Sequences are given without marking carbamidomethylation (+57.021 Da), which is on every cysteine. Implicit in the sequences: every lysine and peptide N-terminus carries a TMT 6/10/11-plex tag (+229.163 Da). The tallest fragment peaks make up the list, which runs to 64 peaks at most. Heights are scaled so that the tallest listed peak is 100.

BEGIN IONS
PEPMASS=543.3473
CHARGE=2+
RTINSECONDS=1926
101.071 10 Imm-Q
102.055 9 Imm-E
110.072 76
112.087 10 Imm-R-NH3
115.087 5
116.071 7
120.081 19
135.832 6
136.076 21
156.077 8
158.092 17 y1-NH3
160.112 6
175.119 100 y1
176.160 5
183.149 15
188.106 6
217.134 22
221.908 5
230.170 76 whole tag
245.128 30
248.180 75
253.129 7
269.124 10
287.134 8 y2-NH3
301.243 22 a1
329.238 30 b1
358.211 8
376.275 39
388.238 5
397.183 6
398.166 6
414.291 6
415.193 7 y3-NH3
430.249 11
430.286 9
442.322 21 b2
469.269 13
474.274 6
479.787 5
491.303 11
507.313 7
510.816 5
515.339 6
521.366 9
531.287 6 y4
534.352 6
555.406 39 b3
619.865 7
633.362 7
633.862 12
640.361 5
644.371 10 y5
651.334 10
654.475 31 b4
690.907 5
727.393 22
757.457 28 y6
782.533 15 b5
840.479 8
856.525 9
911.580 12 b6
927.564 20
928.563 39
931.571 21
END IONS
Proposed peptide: VLLVQER (99%)
Mods: only the fixed ones
Theoretical neutral mass: 1084.6807 Da
Precursor error: -0.6 ppm
Share of listed intensity explained: 41%
Backbone bonds with an ion: 6 of 6
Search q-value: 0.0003
Precursor neutral mass: 1084.680 Da
Order not shown by the fragments: none

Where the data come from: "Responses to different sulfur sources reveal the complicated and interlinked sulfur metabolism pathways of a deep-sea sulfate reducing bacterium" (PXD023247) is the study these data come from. The origin of the sample is Oceanidesulfovibrio marinus. The sample: run type: fraction series; strain: CS1; material: cells. Protease: trypsin. Instrument = Q Exactive Plus; fragmentation = HCD.